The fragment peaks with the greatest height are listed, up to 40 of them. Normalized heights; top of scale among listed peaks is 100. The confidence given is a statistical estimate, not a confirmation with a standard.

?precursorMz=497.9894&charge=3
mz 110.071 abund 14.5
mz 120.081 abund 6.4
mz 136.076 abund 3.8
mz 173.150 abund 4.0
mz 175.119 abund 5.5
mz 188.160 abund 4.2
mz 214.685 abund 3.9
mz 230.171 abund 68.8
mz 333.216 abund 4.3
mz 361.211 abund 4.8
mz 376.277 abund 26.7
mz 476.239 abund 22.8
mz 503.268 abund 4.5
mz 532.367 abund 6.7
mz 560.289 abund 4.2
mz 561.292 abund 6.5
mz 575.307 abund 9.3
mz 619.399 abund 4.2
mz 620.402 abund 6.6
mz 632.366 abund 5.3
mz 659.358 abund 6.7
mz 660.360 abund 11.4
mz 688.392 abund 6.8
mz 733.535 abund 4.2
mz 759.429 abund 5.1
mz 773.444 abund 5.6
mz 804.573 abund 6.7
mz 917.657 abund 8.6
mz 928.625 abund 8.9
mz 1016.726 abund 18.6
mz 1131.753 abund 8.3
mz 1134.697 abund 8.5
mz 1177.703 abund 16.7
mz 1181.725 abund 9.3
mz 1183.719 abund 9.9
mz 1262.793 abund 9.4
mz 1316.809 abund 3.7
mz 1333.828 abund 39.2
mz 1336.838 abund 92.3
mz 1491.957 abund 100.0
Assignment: [+229.1629]-MDVLAK[+229.1629]K[+229.1629]
Match confidence: 0.99
Not ruled out: none
Chemical formula: C59[13C]12H125N12[15N]3O16S | Mass error: +0.0 ppm | Share of listed intensity explained: 49% | Bonds covered: 6 of 6 | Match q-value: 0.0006 | Residues the ladder does not order: none
Fragment ions: 376.28 (y1), 733.54 (y2), 804.57 (y3), 917.66 (y4), 1016.73 (y5), 1131.75 (y6), 361.21 (b1), 476.24 (b2), 575.31 (b3), 688.39 (b4), 759.43 (b5), 333.22 (a1), 1491.96 (precursor), 230.17 (cleaved tag)

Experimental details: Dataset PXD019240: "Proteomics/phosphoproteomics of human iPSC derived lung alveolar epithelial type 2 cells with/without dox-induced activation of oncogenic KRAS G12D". Sample source (organism): Homo sapiens. Sample details: strain: iPSC line with NKX2-1 GFP and SFTPC tdTomato reporters; material: iPSC-derived alveolar epithelial type 2 cells; genotype: doxycycline-inducible KRAS G12D in AAVS1; extract: whole proteome; tmt mix: doxycycline vs vehicle. The enzyme used for digestion was trypsin. These spectra were measured on Q Exactive HF-X. These are deconvoluted peaks, so an ion of higher charge, the precursor included, can appear at its 1+ m/z.